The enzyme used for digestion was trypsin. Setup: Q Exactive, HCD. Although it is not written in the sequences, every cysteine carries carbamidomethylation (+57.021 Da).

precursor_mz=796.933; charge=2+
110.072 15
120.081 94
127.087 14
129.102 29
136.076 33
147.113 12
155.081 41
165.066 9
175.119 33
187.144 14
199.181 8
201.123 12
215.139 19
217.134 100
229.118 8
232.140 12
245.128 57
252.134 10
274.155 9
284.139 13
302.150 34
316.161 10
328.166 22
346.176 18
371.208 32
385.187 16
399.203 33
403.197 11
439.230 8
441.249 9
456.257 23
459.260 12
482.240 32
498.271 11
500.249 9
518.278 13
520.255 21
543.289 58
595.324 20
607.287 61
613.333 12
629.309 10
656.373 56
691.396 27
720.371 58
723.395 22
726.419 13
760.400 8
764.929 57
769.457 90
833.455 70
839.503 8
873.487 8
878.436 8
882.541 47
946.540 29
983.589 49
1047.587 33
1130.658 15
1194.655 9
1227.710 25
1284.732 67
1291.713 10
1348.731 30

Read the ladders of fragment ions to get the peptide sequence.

The 2+ precursor ion, m/z 796.933, has neutral mass 1591.851 Da.

y series, read from the C-terminus, starting from water plus a proton (19.018):
y1 175.119: +156.101 = R
y? 520.255: +345.136 = a stretch that the mass alone does not identify
y? 607.287: +87.032 = S
y? 720.371: +113.084 = L/I
y? 833.455: +113.084 = L/I
y? 946.540: +113.085 = L/I
y? 1047.587: +101.047 = T
y? 1194.655: +147.068 = F
y? 1291.713: +97.058 = P
y? 1348.731: +57.018 = G
From the last y ion to the whole peptide (MH+): 244.13 = possibly F + P, or L/I + M (order not shown)

In the b series, reading runs from the N-terminus and begins at a proton (1.007):
b2 245.128: +244.121 = possibly F + P, or L/I + M (order not shown)
b3 302.150: +57.022 = G
b4 399.203: +97.053 = P
b? 760.400: +361.197 = a stretch that the mass alone does not identify
b? 873.487: +113.087 = L/I

Together the steps give [gap 244.121]GPFTLLLS[gap 345.136]R, with each open stretch written as its mass. L stands for leucine or isoleucine, which have the same mass.

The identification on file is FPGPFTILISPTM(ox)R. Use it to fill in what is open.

244.121 = FP (calculated 244.121)
345.136 = PTM(ox) (calculated 345.136)
Total: 1591.843 Da calculated, 1591.851 Da from the precursor.

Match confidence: fairly high
Fragment ions:
217.134 a2
120.081 imm F
769.457 y7-CH4SO
833.455 y7
1284.732 y12-CH4SO
607.287 y5
543.289 y5-CH4SO
720.371 y6
764.929 parent-CH4SO++
245.128 b2
656.373 y6-CH4SO
983.589 y9-CH4SO
882.541 y8-CH4SO
155.081 int. PG
302.150 b3
399.203 b4
1047.587 y9
175.119 y1
371.208 a4
1348.731 y12
946.540 y8
691.396 y13-CH4SO++
1227.710 y11-CH4SO
456.257 y4-CH4SO
723.395 y13++
328.166 int. PFT-H2O
520.255 y4
215.139 int. TI
346.176 int. PFT
1130.658 y10-CH4SO
187.144 int. TI-CO
127.087 int. PG-CO
284.139 b3-H2O
613.333 int. PGPFTI
201.123 int. IS
459.260 int. PFTI
403.197 int. GPFT
629.309 b6-H2O
1291.713 y11
252.134 int. PGP
1194.655 y10
500.249 int. PGPFT
274.155 a3
873.487 b8
760.400 b7